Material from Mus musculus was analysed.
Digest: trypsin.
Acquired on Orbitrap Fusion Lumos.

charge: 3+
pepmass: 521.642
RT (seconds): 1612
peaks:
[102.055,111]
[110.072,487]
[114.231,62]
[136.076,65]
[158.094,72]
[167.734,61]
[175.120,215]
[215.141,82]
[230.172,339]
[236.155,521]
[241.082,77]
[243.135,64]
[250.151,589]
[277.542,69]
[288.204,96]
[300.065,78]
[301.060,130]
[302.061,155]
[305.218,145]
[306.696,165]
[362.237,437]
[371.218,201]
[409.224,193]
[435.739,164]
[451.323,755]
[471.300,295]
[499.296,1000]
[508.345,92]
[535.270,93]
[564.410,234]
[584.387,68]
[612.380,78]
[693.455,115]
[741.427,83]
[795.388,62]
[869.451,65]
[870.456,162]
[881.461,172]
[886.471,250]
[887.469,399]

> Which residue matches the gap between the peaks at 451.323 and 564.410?
Spacing 113.087 -> leucine or isoleucine (L/I), residue mass 113.084.

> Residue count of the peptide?
It contains 8 residues.

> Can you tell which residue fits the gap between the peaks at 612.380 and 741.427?
A residue mass of 129.043, that of glutamate (E), matches the observed gap of 129.047.

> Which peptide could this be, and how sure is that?
(+304.21)-GHLEEEIK(+304.21) (confidence 0.99)

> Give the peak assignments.
102.055 -> immonium E, 110.072 -> immonium H, 215.141 -> int LE-CO, 243.135 -> int LE, 250.151 -> b2²⁺, 305.218 -> intact tag, 306.696 -> b3²⁺, 362.237 -> b1, 371.218 -> b4²⁺, 435.739 -> b5²⁺, 451.323 -> y1, 471.300 -> a2, 499.296 -> b2, 564.410 -> y2, 584.387 -> a3, 612.380 -> b3, 693.455 -> y3, 741.427 -> b4, 870.456 -> b5

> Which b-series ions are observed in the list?
b1, b2, b3, b4 and b5.

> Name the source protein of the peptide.
Thyroid hormone receptor interactor 11 (Trip11, B2RY51), residues 903 to 910.

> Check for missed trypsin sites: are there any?
No.

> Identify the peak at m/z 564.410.
The m/z 564.410 peak is y2, meaning the last 2 residues (IK), charge 1+.